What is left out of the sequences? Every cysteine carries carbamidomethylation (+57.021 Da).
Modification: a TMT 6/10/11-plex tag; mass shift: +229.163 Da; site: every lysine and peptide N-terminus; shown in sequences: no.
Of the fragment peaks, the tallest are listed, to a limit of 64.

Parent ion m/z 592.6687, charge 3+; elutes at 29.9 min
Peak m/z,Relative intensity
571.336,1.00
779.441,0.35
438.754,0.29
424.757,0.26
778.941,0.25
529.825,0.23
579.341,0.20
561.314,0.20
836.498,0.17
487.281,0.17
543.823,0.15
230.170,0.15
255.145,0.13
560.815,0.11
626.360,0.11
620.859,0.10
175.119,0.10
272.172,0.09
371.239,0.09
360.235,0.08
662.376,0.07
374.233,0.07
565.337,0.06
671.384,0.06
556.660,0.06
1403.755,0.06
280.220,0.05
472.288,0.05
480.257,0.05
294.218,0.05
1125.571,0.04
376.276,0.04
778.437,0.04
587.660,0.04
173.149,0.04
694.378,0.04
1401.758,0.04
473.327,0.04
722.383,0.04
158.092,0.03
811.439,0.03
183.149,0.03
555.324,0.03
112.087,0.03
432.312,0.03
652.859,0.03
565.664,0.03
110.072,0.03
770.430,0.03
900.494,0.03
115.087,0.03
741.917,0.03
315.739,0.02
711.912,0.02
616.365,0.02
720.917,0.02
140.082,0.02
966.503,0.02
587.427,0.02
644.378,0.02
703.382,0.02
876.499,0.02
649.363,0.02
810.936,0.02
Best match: KCEPIAM[+15.9949]TVPR
Est. probability: 99%
Modifications: oxidation on M7
Chemical formula: C71[13C]8H136N18[15N]2O21S2
Calculated mass: 1774.9839 Da
Precursor mass error: +0.2 ppm
Share of listed intensity explained: 54%
Bond coverage: 10 of 10
Source protein: Coronin-1A (Coro1a, Q91ZN1)
Protein's organism: Rattus norvegicus
Observed mass: 1774.984 Da
Order not shown by the fragments: none
Annotated peaks:
571.336  parent-CH4SO^3
438.754  b3^2
579.341  b6^2
836.498  y8-CH4SO
487.281  b4^2
543.823  b5^2
230.170  whole tag
255.145  y2-NH3
626.360  y6-CH4SO
175.119  y1
272.172  y2
371.239  y3
374.233  b2^2
472.288  y4
294.218  b1^2
1125.571  y10-CH4SO
694.378  b8-H2O^2
158.092  y1-NH3
555.324  y5-CH4SO
112.087  immonium R-NH3
652.859  b7^2
900.494  y8
587.427  b1
703.382  b8^2
876.499  b3

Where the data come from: Sample from Rattus norvegicus. Proteins were subjected to digestion with trypsin. Mass spectrometer Q Exactive, fragmentation HCD.